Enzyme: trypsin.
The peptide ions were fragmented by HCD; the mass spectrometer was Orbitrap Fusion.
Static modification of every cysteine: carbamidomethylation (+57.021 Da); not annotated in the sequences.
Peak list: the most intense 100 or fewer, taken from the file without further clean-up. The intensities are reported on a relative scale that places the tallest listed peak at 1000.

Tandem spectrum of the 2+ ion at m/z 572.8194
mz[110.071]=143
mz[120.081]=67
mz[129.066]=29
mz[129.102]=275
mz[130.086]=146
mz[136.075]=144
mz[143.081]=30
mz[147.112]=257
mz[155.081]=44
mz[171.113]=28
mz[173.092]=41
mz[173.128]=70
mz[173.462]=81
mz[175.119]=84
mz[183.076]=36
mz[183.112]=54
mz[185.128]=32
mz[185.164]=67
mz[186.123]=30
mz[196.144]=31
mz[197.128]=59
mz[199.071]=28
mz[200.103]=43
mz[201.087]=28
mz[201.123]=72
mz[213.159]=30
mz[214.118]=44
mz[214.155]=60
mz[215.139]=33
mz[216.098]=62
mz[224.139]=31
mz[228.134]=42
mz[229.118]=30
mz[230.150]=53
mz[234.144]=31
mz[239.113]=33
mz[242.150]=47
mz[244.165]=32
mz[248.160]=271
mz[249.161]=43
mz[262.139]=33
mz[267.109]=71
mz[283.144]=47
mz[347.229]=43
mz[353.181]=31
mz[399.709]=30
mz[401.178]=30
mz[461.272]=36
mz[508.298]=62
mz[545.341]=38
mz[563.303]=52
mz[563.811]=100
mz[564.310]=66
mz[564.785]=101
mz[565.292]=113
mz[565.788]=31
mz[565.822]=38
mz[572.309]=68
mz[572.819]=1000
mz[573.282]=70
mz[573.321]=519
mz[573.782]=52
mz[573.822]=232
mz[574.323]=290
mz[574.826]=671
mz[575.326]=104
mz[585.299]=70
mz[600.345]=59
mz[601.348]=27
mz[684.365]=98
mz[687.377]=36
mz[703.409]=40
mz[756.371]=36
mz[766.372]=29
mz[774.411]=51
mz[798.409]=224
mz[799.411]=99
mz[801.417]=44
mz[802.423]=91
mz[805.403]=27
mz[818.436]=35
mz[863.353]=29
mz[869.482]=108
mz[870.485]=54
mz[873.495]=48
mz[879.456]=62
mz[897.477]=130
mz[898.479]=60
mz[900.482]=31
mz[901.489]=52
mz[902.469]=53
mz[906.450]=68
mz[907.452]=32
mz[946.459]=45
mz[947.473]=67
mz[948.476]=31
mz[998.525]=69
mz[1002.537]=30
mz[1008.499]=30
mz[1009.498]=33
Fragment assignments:
m/z 147.112: y1 +K
m/z 248.160: y2 +T
m/z 347.229: y3 +V
m/z 461.272: y4 +N
m/z 508.298: y9^2
m/z 401.178: b3 +ERD
m/z 585.299: b5 +IA
m/z 684.365: b6 +V
m/z 798.409: b7 +N
m/z 399.709: b7^2
m/z 897.477: b8 +V
m/z 998.525: b9 +T
m/z 129.102: y1-H2O
m/z 130.086: y1-NH3
m/z 230.150: y2-H2O
m/z 869.482: a8
m/z 563.811: parent-H2O^2
m/z 572.819: parent^2
m/z 249.161: y2+i
m/z 564.310: parent-H2O^2+i
m/z 573.321: parent^2+i
m/z 573.822: parent^2+2i
m/z 574.323: parent^2+3i
m/z 799.411: b7+i
m/z 870.485: a8+i
m/z 898.479: b8+i
Candidates, best first:
#1 ERDIAVNVTK, probability 99%
Calculated mass: 1143.6248 Da | Error: -0.5 ppm | Bond coverage: 7 of 9 | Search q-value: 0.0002